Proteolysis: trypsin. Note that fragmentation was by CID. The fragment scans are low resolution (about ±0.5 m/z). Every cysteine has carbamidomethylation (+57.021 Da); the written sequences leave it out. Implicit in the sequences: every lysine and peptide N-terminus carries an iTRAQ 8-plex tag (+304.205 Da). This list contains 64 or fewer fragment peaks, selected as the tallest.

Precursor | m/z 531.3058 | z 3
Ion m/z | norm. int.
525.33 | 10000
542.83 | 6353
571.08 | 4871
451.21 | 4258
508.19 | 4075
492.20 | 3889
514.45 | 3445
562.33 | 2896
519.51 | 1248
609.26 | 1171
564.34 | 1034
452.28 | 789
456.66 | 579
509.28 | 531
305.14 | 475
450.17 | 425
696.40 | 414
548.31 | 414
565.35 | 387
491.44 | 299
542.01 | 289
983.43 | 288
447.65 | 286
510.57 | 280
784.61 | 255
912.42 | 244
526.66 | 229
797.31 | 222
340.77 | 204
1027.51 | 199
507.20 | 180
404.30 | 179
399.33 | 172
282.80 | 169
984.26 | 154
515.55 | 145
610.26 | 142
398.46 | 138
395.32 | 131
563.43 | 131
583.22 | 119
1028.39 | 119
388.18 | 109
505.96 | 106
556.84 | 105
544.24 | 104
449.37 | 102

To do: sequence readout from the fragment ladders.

Precursor neutral mass is 1590.896 Da (m/z 531.3058, charge state 3+).

y ladder from the C-terminus, baseline water + proton = 19.018:
y1 451.21: +432.19 = K(+304.21)
y2 508.19: +56.98 = G
y3 609.26: +101.07 = T
Remaining mass between the last y ion and MH+: 982.64 = a gap that this step does not resolve

b ions in order from the N-terminus, measured from a proton (1.007):
b ion 696.40: +695.39 = a gap that this step does not resolve
b ion 797.31: +100.91 = T
b ion 912.42: +115.11 = D
b ion 983.43: +71.01 = A
From the final b ion to the whole peptide (MH+ minus water): 590.46 = a gap that this step does not resolve

The steps fix (695.39 Da)TDATGK, where a mass stands for residues that they leave open.

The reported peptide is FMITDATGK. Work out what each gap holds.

Gap 695.39 -> [iTRAQ8plex]-FMI (695.398)
Whole peptide: calculated 1590.890 Da, measured 1590.896.

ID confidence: 99%
Annotation:
ion	m/z
y1	451.21
y2	508.19
y3	609.26
y3²⁺	305.14
y4²⁺	340.77
b3	696.40
b4	797.31
b5	912.42
b5²⁺	456.66
b6	983.43
b6²⁺	492.20
b7²⁺	542.83
b5-H2O²⁺	447.65
b8-H2O²⁺ or y8-NH3²⁺	562.33
y8²⁺ or b8²⁺	571.08
parent-H2O³⁺	525.33
y2 isotope	509.28
y3 isotope	610.26
b6 isotope	984.26